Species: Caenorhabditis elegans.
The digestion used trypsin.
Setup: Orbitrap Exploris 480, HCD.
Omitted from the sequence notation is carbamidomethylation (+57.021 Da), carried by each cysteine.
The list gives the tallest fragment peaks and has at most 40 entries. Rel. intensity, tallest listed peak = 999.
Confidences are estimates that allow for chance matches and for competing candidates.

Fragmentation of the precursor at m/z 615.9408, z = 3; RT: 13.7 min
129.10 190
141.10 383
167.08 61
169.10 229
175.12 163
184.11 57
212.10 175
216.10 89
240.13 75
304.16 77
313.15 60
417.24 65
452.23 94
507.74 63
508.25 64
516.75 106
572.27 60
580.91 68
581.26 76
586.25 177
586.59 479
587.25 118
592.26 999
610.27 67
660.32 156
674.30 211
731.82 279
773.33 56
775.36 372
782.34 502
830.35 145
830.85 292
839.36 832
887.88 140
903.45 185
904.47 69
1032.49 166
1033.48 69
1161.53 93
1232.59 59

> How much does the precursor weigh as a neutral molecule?
Applying (m/z − 1.00728) × 3 yields 1844.801 Da.

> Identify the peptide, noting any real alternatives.
APNTDDAEEKDNEIER, probability 0.99

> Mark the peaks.
y1 (175.12); y2 (304.16); y3 (417.24); y5 (660.32); y6 (775.36); y7 (903.45); y7(2+) (452.23); y8 (1032.49); y8(2+) (516.75); y9 (1161.53); y9(2+) (581.26); y10 (1232.59); y11(2+) (674.30); y12(2+) (731.82); y13(2+) (782.34); y14(2+) (839.36); y15(2+) (887.88); y15(3+) (592.26); b2 (169.10); y8-H2O(2+) (507.74); y9-H2O(2+) (572.27); y13-H2O(2+) (773.33); y14-H2O(2+) (830.35); y14-NH3(2+) (830.85); a2 (141.10); precursor-NH3(3+) (610.27); internal PN-CO (184.11); internal PN (212.10); internal NT (216.10); internal PNT (313.15)